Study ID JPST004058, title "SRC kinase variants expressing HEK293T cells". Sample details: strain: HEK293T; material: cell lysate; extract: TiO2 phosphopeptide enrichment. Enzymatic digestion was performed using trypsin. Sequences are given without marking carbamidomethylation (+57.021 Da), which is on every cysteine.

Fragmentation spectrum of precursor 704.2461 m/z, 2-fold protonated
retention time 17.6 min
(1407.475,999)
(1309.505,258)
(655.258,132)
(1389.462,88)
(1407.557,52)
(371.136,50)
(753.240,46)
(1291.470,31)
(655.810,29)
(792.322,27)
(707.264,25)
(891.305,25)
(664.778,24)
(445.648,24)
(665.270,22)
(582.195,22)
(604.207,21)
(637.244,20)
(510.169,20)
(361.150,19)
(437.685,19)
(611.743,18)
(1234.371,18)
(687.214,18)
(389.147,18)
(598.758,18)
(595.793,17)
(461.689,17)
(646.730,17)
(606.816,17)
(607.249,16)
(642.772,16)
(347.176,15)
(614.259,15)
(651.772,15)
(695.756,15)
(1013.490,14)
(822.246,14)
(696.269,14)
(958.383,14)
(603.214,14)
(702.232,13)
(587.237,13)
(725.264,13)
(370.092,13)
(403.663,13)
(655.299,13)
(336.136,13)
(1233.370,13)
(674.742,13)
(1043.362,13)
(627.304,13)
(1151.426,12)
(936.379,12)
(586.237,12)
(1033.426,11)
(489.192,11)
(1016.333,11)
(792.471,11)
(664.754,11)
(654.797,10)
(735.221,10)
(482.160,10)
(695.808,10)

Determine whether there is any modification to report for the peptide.
Yes. Reportable: phosphorylation on S6 and phosphorylation on Y8.

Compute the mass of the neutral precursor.
The neutral mass is 1406.478 Da, from (m/z − 1.00728) × 2.

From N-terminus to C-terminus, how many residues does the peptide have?
It contains 10 residues.

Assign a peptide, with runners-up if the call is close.
DSWEHS(+79.97)PY(+79.97)AR
Est. probability: 99%
Competing matches: none close

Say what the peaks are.
1407.475 (p), 655.258 (b5), 371.136 (b3-H2O), 753.240 (y5), 792.322 (y6-H3PO4), 445.648 (y6++), 637.244 (b5-H2O), 510.169 (y7++), 361.150 (a3), 1234.371 (b9 iso1), 389.147 (b3), 646.730 (y9++), 822.246 (b6), 603.214 (y8++), 1233.370 (b9), 586.237 (y4), 489.192 (y3), 735.221 (y5-H2O)

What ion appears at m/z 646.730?
The signal at m/z 646.730 is annotated y9++: the last 9 residues (SWEHSPYAR), charge 2+.

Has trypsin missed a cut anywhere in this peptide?
No, none.